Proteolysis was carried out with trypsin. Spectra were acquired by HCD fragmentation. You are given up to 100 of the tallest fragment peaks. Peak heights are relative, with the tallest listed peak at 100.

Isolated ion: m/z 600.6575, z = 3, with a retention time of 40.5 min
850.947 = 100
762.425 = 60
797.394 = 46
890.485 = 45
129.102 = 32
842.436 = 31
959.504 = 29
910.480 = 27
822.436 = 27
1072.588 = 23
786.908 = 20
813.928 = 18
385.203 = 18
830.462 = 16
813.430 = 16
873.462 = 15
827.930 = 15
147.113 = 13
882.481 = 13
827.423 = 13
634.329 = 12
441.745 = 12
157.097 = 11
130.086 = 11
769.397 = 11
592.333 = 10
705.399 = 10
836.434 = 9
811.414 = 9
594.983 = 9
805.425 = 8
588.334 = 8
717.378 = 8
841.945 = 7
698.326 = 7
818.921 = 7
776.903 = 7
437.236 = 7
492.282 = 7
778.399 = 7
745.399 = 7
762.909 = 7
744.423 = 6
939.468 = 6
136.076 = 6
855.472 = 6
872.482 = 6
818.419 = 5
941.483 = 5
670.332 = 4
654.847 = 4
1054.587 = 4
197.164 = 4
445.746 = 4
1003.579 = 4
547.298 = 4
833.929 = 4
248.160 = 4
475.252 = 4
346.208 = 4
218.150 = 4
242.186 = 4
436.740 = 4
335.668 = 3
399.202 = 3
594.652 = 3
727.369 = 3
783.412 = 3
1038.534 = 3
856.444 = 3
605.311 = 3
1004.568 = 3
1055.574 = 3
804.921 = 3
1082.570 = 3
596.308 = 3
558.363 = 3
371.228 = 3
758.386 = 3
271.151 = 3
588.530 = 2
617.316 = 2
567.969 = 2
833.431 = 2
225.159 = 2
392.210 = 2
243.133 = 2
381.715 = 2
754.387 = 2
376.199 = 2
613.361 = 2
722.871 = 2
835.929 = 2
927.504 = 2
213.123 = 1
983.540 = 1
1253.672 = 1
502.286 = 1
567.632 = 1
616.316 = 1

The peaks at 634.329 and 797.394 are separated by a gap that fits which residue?
A difference of 163.065 is observed; it matches tyrosine (Y), residue mass 163.063.

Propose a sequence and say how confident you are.
VGAYRSYIQGGRPFTK
Confidence: 99%

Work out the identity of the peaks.
147.113: y1, 248.160: y2, 492.282: y4, 705.399: y6, 762.425: y7, 381.715: y7^2, 890.485: y8, 445.746: y8^2, 1003.579: y9, 502.286: y9^2, 1253.672: y11, 786.908: y13^2, 822.436: y14^2, 850.947: y15^2, 567.632: y15^3, 157.097: b2, 547.298: b5, 634.329: b6, 797.394: b7, 399.202: b7^2, 910.480: b8, 1038.534: b9, 654.847: b12^2, 776.903: b14^2, 827.423: b15^2, 130.086: y1-NH3, 475.252: y4-NH3, 744.423: y7-H2O, 745.399: y7-NH3, 872.482: y8-H2O, 873.462: y8-NH3, 436.740: y8-H2O^2, 437.236: y8-NH3^2, 778.399: y13-NH3^2, 813.430: y14-H2O^2, 813.928: y14-NH3^2, 841.945: y15-H2O^2, 842.436: y15-NH3^2, 616.316: b6-H2O, 818.419: b15-H2O^2, 818.921: b15-NH3^2, 129.102: a2, 769.397: a7, 882.481: a8, 594.652: precursor-H2O^3, 594.983: precursor-NH3^3, 271.151: int GGR, 136.076: Y immonium, 567.969: y15^3 13C, 827.930: b15^2 13C